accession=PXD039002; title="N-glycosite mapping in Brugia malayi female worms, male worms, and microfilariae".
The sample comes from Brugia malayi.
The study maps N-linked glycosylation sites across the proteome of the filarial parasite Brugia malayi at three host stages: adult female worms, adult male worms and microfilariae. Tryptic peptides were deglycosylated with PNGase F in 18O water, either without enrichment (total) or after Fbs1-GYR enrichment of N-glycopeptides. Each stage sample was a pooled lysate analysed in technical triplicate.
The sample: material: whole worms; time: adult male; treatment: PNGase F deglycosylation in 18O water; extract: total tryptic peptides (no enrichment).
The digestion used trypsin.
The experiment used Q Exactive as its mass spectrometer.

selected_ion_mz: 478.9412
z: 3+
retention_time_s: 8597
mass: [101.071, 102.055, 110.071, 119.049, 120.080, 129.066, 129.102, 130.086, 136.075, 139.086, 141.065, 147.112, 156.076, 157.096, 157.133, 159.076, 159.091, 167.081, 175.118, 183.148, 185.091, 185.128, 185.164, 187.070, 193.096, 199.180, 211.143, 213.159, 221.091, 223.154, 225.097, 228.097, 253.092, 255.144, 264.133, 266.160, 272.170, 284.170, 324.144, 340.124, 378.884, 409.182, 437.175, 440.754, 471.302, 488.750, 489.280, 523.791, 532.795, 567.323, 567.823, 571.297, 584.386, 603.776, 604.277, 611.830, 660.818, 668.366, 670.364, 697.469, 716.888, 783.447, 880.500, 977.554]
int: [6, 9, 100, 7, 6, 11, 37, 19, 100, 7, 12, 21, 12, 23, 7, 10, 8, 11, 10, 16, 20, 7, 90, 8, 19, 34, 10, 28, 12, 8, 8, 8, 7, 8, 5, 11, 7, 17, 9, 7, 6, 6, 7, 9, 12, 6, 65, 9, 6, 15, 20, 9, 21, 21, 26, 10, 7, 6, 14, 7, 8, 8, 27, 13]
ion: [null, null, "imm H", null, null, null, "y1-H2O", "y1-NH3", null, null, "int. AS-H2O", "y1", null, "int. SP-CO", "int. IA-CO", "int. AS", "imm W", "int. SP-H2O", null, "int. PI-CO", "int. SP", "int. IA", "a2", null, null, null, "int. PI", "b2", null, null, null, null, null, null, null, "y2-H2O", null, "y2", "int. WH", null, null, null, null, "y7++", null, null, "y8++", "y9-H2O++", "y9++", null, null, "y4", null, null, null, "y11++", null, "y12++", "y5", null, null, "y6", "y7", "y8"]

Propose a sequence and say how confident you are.
VIASSPPIVTWHK
How sure: 0.99